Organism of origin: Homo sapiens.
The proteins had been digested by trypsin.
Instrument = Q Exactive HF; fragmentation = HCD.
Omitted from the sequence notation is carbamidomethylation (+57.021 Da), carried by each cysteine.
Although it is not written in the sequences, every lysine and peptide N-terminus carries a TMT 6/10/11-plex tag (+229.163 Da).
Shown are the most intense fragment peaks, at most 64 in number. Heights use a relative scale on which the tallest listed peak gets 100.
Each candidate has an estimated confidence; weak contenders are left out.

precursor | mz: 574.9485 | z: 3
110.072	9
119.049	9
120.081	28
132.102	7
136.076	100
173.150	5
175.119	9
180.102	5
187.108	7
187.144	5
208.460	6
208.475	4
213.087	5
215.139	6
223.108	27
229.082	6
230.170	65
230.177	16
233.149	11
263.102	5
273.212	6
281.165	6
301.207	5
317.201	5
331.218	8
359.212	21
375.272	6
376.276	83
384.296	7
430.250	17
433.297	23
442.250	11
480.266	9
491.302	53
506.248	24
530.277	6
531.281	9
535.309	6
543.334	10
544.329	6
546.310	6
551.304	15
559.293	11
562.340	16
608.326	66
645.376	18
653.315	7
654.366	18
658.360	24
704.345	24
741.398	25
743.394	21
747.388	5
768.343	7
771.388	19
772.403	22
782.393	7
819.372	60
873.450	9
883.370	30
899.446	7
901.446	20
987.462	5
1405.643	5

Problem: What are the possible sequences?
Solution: {"EM(ox)FDDVSYDK": "very high, 99%"}

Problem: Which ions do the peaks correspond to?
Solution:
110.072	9 ?
119.049	9 ?
120.081	28 F immonium
132.102	7 ?
136.076	100 Y immonium
173.150	5 ?
175.119	9 ?
180.102	5 ?
187.108	7 ?
187.144	5 ?
208.460	6 ?
208.475	4 ?
213.087	5 ?
215.139	6 ?
223.108	27 ?
229.082	6 ?
230.170	65 cleaved tag
230.177	16 ?
233.149	11 ?
263.102	5 ?
273.212	6 ?
281.165	6 ?
301.207	5 ?
317.201	5 ?
331.218	8 a(1)
359.212	21 b(1)
375.272	6 ?
376.276	83 y(1)
384.296	7 ?
430.250	17 ?
433.297	23 ?
442.250	11 b(2)-CH4SO
480.266	9 ?
491.302	53 y(2)
506.248	24 b(2)
530.277	6 ?
531.281	9 ?
535.309	6 ?
543.334	10 ?
544.329	6 ?
546.310	6 ?
551.304	15 ?
559.293	11 ?
562.340	16 ?
608.326	66 ?
645.376	18 ?
653.315	7 b(3)
654.366	18 y(3)
658.360	24 ?
704.345	24 b(4)-CH4SO
741.398	25 y(4)
743.394	21 ?
747.388	5 ?
768.343	7 b(4)
771.388	19 ?
772.403	22 ?
782.393	7 ?
819.372	60 b(5)-CH4SO
873.450	9 ?
883.370	30 b(5)
899.446	7 ?
901.446	20 ?
987.462	5 ?
1405.643	5 ?
Another precursor seems to contribute: AELDNELM(ox)EGK/3 at m/z 574.97, with b(2) 430.250, y(2) 433.297, b(3) 543.334, y(3) 562.340, b(4) 658.360, b(5) 772.403, b(6) 901.446